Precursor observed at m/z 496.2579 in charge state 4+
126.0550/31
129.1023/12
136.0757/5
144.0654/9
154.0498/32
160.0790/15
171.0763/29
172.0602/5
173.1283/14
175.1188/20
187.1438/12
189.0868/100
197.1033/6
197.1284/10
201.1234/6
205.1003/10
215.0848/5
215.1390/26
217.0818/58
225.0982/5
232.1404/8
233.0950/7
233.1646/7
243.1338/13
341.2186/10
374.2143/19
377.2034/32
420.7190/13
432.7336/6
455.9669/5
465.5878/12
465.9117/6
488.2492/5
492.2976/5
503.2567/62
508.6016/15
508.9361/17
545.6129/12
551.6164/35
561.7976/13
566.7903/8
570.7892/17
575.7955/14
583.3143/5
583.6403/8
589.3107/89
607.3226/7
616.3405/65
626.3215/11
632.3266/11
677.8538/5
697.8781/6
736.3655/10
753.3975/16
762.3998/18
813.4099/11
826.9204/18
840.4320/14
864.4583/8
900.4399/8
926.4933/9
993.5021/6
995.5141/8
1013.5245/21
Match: SQ(+0.98)LEEGREVLSHLQ(+0.98)AQR
Certainty: probable
Explained intensity: 62%
Backbone bonds with an ion: 11 of 16
From protein: Filensin (BFSP1, Q12934)
Fragment annotation: internal LS-CO 173.1283 | y1 175.1188 | a2 189.0868 | internal SH-CO 197.1033 | internal LS 201.1234 | internal Q(+0.98)L-CO 215.1390 | b2 217.0818 | internal SH 225.0982 | internal Q(+0.98)L 243.1338 | y3 374.2143 | y6²⁺ 377.2034 | y7²⁺ 420.7190 | y12³⁺ 465.5878 | y4 503.2567 | y13³⁺ 508.6016 | y13³⁺ isotope 508.9361 | y14³⁺ 551.6164 | y15³⁺ 589.3107 | y5 616.3405 | y16³⁺ 632.3266 | y12²⁺ 697.8781 | y6 753.3975 | y13²⁺ 762.3998 | y14²⁺ 826.9204 | y7 840.4320

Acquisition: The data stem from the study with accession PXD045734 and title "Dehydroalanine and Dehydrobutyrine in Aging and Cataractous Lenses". Taxon: Homo sapiens. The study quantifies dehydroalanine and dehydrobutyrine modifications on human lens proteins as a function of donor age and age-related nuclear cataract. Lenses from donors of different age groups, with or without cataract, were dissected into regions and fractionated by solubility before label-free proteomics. Conditions of this sample: material: lens fiber cells; extract: urea-insoluble fraction; lens region: inner nucleus. Digestion protease: trypsin. Instrument: Q Exactive; fragmentation: HCD.